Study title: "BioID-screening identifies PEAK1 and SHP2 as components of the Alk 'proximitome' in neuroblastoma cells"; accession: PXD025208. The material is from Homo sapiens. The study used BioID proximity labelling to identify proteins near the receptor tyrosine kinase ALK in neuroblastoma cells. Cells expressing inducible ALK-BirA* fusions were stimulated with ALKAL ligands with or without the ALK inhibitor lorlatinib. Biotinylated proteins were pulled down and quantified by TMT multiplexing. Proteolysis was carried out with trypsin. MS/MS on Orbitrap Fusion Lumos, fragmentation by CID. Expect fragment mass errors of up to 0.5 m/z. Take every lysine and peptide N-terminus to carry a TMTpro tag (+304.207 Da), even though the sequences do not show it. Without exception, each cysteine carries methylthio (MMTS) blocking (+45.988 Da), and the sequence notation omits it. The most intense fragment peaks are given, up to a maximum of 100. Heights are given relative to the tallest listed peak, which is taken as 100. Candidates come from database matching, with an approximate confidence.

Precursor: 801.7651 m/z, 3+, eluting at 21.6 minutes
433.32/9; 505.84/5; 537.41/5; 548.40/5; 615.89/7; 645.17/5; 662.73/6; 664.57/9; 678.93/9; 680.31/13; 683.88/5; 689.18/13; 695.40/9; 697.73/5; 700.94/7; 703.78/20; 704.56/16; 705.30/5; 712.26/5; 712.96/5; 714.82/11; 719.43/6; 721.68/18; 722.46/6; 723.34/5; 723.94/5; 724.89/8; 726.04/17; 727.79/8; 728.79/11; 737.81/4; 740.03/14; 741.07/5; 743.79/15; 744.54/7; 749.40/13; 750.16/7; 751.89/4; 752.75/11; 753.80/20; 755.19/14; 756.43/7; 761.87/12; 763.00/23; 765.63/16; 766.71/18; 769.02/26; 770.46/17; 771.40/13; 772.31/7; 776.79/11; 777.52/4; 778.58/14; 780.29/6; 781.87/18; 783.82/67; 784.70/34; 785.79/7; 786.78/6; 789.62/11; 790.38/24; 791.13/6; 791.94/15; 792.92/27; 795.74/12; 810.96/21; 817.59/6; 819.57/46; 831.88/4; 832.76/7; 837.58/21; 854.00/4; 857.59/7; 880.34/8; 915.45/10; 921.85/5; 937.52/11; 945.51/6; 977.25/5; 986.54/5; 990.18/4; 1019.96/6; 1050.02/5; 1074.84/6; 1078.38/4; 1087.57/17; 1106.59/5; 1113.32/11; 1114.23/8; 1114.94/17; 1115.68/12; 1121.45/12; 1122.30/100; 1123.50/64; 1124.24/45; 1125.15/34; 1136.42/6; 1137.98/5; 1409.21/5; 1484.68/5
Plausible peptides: {"QQQQQQQQHSENKR": "fairly high"}
PTMs: only the fixed ones
Mass error: +3.1 ppm
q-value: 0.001
Protein match: ATP-dependent RNA helicase DHX29 (DHX29, Q7Z478)
Order not shown by the fragments: Q6-H9, E11-K13
Fragment annotation: 433.32 -> b1, 777.52 -> b10^2+, 817.59 -> b4, 937.52 -> y5, 945.51 -> b5, 1114.94 -> b13^2+